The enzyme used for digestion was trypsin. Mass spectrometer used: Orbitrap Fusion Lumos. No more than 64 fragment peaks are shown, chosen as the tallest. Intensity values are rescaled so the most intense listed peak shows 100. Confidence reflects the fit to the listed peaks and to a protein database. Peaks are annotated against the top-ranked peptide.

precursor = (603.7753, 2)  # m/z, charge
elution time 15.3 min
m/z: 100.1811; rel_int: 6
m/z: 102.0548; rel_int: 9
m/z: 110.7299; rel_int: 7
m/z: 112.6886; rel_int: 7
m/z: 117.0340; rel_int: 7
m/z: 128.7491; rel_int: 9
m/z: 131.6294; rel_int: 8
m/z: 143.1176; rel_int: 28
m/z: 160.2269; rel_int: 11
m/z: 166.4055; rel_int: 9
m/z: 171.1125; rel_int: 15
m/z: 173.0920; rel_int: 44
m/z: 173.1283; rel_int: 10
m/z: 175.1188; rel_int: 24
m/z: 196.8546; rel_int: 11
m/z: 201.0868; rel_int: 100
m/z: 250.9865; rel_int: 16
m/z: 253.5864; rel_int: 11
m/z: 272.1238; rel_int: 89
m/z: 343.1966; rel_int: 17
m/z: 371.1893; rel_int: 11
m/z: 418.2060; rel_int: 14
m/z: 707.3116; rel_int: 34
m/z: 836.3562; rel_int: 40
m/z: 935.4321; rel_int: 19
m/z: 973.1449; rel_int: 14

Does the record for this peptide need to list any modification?
No reportable modification.

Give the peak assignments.
y1 +R at 175.12 | y4 +AGD at 418.21 | y7 +SAM at 707.31 | y8 +E at 836.36 | y9 +V at 935.43 | b2 +AE at 201.09 | b3 +A at 272.12 | b4 +V at 371.19 | a2 at 173.09 | a4 at 343.20 | int(AV-CO) at 143.12 | int(AV) at 171.11 | Imm-E at 102.05

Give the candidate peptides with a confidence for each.
AEAVESAMAGDR
Confidence: 99%
Also possible: -